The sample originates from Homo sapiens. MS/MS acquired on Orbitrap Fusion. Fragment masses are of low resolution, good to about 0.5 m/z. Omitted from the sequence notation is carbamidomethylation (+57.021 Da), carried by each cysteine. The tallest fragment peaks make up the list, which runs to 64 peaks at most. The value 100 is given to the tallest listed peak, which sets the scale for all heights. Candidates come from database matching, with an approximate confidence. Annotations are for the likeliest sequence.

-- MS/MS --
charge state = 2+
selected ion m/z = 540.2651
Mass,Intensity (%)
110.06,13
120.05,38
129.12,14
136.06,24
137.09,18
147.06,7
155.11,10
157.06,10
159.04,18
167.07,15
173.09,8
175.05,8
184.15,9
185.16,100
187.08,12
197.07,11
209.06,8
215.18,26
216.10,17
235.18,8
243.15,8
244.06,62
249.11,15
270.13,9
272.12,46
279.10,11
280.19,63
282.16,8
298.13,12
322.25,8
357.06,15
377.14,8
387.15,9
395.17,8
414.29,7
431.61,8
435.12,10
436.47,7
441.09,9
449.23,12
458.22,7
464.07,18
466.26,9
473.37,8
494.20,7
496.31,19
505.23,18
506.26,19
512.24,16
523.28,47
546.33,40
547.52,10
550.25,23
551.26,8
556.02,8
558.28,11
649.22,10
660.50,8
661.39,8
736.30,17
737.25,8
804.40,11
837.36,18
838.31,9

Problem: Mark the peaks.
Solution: y1 +R[Label:13C(6)15N(4)] (185.16), y2 +S (272.12), y3 +D (387.15), y4 +Y (550.25), y5 +V (649.22), y6 +S (736.30), y7 +T (837.36), b2 +EL (243.15), y1-H2O (167.07), b5-H2O (512.24), a2 (215.18), immonium Y (136.06), y4+i (551.26), y6+i (737.25), y7+i (838.31)

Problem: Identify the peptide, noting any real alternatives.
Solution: ELTSVYDSR[Label:13C(6)15N(4)]
Confidence in the match: 99%

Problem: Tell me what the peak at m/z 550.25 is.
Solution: It is y4 at m/z 550.25: the last 4 residues (YDSR), charge 1+.